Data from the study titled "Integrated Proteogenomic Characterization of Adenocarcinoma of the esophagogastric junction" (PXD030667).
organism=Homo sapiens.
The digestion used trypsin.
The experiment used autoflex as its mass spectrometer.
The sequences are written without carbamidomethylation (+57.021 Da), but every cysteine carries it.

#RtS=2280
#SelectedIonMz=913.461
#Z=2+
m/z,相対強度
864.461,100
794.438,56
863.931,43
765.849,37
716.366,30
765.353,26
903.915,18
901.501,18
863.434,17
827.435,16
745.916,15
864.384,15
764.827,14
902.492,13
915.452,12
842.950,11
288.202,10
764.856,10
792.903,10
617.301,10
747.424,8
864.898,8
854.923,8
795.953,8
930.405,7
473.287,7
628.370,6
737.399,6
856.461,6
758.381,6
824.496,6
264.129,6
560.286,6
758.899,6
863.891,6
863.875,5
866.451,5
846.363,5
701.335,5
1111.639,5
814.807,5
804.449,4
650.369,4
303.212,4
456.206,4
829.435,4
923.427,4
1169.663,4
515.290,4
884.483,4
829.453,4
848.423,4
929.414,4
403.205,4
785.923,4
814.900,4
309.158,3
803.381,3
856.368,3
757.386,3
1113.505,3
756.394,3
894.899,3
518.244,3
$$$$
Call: AS(ph)PPPQGPLPGPPGALHR
Match confidence: good, 90%
Next best: n/a
Modifications: phosphorylation on S2 | Elemental formula: C79H125N24O24P | Intensity explained: 37% | Cleavages seen: 7 of 17 | Observed mass: 1824.907 Da
Peaks accounted for: 309.158: int. GPPG, 560.286: b6-H3PO4, 617.301: b7-H3PO4, 650.369: y6, 737.399: y15-NH3(2+), 745.916: y15(2+), 747.424: y7, 785.923: y16-NH3(2+), 794.438: y16(2+), 804.449: y8, 827.435: b9-H3PO4, 864.461: prec-H3PO4(2+), 884.483: y9-NH3, 901.501: y9, 1111.639: y11